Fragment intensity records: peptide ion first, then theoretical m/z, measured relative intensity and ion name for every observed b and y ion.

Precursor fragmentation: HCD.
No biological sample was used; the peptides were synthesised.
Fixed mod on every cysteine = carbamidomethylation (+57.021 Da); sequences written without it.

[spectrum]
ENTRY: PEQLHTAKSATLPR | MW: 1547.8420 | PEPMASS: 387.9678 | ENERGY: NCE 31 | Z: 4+
# Product m/z, relative abundance, assignment
272.17, 100, y2
486.30, 41, y4
175.12, 36, y1
385.26, 30, y3
355.16, 18, b3
644.37, 17, y6
557.34, 14, y5
227.10, 10, b2
303.16, 8, b5^2
468.25, 6, b4
472.78, 6, y9^2
541.31, 6, y10^2
136.59, 4, y2^2
353.68, 4, b6^2
386.74, 4, y7^2
453.25, 4, b8^2
361.21, 3, y10^3
422.26, 3, y8^2
496.76, 3, b9^2
597.85, 3, y11^2
605.30, 3, b5
772.47, 3, y7
777.39, 3, b7
582.80, 2, b11^2
843.50, 2, y8
944.55, 2, y9
331.51, 1, b9^3
389.20, 1, b7^2
484.60, 1, y13^3

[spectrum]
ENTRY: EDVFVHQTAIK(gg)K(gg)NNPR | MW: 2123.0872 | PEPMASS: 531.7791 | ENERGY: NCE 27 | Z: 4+
# Product m/z, relative abundance, assignment
594.32, 100, y13^3
512.28, 51, y11^3
545.30, 41, y12^3
627.35, 21, y14^3
549.31, 15, y7^2
500.26, 14, y4
272.17, 13, y2
767.91, 12, y11^2
492.77, 11, y6^2
742.40, 11, y5
584.83, 8, y8^2
386.21, 7, y3
665.69, 7, y15^3
699.38, 7, y10^2
245.08, 6, b2
175.12, 5, y1
635.35, 5, y9^2

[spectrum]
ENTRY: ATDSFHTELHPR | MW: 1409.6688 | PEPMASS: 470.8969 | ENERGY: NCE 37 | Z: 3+
# Product m/z, relative abundance, assignment
752.40, 100, y6
272.17, 72, y2
651.36, 42, y5
445.24, 41, y7^2
522.31, 35, y4
889.46, 34, y7
409.23, 26, y3
173.09, 21, b2
175.12, 21, y1
619.80, 11, y10^2
562.29, 8, y9^2
518.77, 5, y8^2
670.32, 4, y11^2
205.12, 3, y3^2
376.71, 3, y6^2
1036.53, 3, y8
1123.56, 3, y9
261.66, 1, y4^2

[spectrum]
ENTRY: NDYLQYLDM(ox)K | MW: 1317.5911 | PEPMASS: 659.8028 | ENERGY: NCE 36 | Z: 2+
# Product m/z, relative abundance, assignment
230.08, 100, b2
393.14, 99, b3
294.15, 62, y2
409.18, 40, y3
685.32, 35, y5
522.26, 25, y4
926.47, 15, y7
813.38, 13, y6
147.11, 10, y1
797.35, 8, b6
1089.53, 5, y8
506.22, 4, b4
634.28, 1, b5

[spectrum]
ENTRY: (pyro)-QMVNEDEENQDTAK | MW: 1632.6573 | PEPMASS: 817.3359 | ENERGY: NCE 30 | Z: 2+
# Product m/z, relative abundance, assignment
1049.44, 100, y9
676.33, 51, y6
805.37, 42, y7
934.41, 41, y8
585.23, 40, b5
1178.48, 33, y10
434.22, 30, y4
342.15, 28, b3
147.11, 27, y1
319.20, 27, y3
218.15, 20, y2
1292.52, 20, y11
456.19, 16, b4
562.28, 16, y5
646.77, 9, y11^2
700.26, 6, b6
243.08, 5, b2

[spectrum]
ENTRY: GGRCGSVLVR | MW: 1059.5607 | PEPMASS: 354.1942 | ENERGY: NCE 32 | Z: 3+
# Product m/z, relative abundance, assignment
387.27, 100, y3
175.12, 79, y1
274.19, 52, y2
575.24, 30, b6
486.34, 23, y4
488.20, 11, b5
271.15, 10, b3
431.18, 9, b4
674.30, 6, b7
573.37, 5, y5
502.28, 4, y9^2
115.05, 2, b2
288.12, 2, b6^2

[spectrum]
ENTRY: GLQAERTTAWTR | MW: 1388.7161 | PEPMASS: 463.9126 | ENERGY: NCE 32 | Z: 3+
# Product m/z, relative abundance, assignment
610.31, 100, y10^2
546.28, 67, y9^2
175.12, 13, y1
510.76, 11, y8^2
462.25, 10, y3
171.11, 9, b2
533.28, 9, y4
446.24, 8, y7^2
735.38, 8, y6
634.33, 6, y5
276.17, 4, y2
299.17, 2, b3

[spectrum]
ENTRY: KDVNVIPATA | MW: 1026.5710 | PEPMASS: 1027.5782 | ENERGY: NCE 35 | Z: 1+
# Product m/z, relative abundance, assignment
669.39, 100, b6
556.31, 84, b5
343.20, 35, b3
244.13, 29, b2
359.19, 27, y4
457.24, 22, b4
472.28, 10, y5
191.10, 6, y2
837.48, 5, b8
766.45, 4, b7
262.14, 3, y3

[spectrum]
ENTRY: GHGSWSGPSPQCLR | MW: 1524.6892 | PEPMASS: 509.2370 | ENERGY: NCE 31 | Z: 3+
# Product m/z, relative abundance, assignment
673.35, 100, y5
337.18, 43, y5^2
669.27, 37, b7
760.38, 25, y6
576.29, 18, y4
448.23, 16, y3
195.09, 15, b2
175.12, 9, y1
612.25, 6, b6
339.14, 5, b4
429.22, 5, y7^2
252.11, 4, b3
525.22, 4, b5
853.36, 4, b9
288.20, 3, y2
914.45, 3, y8
380.69, 2, y6^2
427.18, 2, b9^2
335.14, 1, b7^2
383.67, 1, b8^2
457.73, 1, y8^2

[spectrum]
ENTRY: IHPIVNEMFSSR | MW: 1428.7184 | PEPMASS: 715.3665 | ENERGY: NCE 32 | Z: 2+
# Product m/z, relative abundance, assignment
1179.58, 100, y10
251.15, 43, b2
969.45, 13, y8
590.29, 7, y10^2
870.38, 7, y7
1082.53, 5, y9
627.29, 4, y5
658.82, 4, y11^2
175.12, 2, y1
496.25, 2, y4
756.33, 2, y6

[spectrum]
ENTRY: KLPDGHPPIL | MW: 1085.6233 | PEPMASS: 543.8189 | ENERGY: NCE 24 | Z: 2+
# Product m/z, relative abundance, assignment
845.45, 100, y8
439.29, 52, y4
478.27, 52, b9^2
242.19, 32, b2
648.35, 29, b6
423.23, 23, y8^2
958.54, 13, y9
479.77, 8, y9^2
245.19, 6, y2
421.73, 6, b8^2
633.37, 6, y6
842.45, 6, b8
342.24, 3, y3
454.27, 3, b4
745.40, 3, b7
132.10, 2, y1
748.40, 2, y7
373.20, 1, b7^2
955.54, 1, b9

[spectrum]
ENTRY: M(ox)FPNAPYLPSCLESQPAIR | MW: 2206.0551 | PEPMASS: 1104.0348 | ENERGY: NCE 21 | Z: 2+
# Product m/z, relative abundance, assignment
956.98, 100, y17^2
1257.63, 66, y11
577.24, 64, b5
1630.83, 51, y14
950.44, 42, b8
456.29, 29, y4
1370.71, 9, y12
815.92, 8, y14^2
837.36, 8, b7
175.12, 7, y1
295.11, 6, b2
506.21, 6, b4
851.44, 6, y15^2
1751.78, 6, b15
671.38, 5, y6
1701.86, 5, y15
584.35, 3, y5
800.43, 3, y7
1030.52, 3, y18^2
674.30, 2, b6
913.51, 2, y8
1073.54, 2, y9
1160.57, 2, y10
1533.77, 2, y13
1536.69, 2, b13
1912.96, 2, y17